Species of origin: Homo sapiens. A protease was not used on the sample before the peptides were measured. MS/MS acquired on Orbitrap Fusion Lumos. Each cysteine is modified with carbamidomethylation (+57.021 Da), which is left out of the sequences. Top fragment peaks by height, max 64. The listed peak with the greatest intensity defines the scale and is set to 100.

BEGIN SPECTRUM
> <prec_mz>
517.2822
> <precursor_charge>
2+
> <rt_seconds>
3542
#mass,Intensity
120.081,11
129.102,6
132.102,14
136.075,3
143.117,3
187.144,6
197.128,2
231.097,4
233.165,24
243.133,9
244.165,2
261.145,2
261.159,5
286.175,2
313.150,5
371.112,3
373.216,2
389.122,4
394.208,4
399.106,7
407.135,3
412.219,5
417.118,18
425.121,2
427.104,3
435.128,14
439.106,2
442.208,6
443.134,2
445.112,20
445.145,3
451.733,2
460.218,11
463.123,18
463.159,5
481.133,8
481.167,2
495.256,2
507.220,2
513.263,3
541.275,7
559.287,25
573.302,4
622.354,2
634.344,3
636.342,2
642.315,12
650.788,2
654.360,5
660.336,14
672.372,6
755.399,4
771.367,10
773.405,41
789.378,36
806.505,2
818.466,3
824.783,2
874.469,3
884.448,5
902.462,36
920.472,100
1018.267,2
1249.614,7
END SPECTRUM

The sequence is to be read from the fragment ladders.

A precursor at m/z 517.2822 with charge 2+ means a neutral mass of 1032.550 Da.

y ions in order from the C-terminus, measured from water plus a proton (19.018):
y1 132.102: +113.084 = L/I
y2 261.145: +129.043 = E
y? 920.472: +659.327 = a gap that this step does not resolve
From the last y ion to the whole peptide (MH+): 113.09 = L/I

b ladder as read from the N-terminus, with a proton (1.007) as the base:
b2 261.159: +260.152 = a gap that may be F + L/I (this step gives no order)
b? 573.302: +312.143 = a gap that this step does not resolve
b? 672.372: +99.070 = V
b? 902.462: +230.090 = a gap that may be E + T, or M + V (this step gives no order)
MH+ - H2O - last b ion: 113.08 = L/I

The complement of y 920.472 lies 147.07 from b 261.159: F
The complement of y 261.145 lies 101.05 from b 672.372: T

From these steps alone: LF[312.143 Da]VTEL. Leu and Ile weigh the same, so both are written L.

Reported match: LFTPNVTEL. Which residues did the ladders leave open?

- TPN: calculated 312.143, observed 312.143
Its calculated mass is 1032.549 Da, and the precursor gives 1032.550.

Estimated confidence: 98%
Ions assigned:
m/z 920.472: y8
m/z 902.462: b8
m/z 233.165: a2
m/z 132.102: y1
m/z 460.218: int FTPN
m/z 120.081: Imm-F
m/z 243.133: y2-H2O
m/z 672.372: b6
m/z 884.448: b8-H2O
m/z 412.219: int TPNV
m/z 261.159: b2
m/z 654.360: b6-H2O
m/z 313.150: int TPN
m/z 231.097: int TE
m/z 573.302: b5
m/z 874.469: a8
m/z 261.145: y2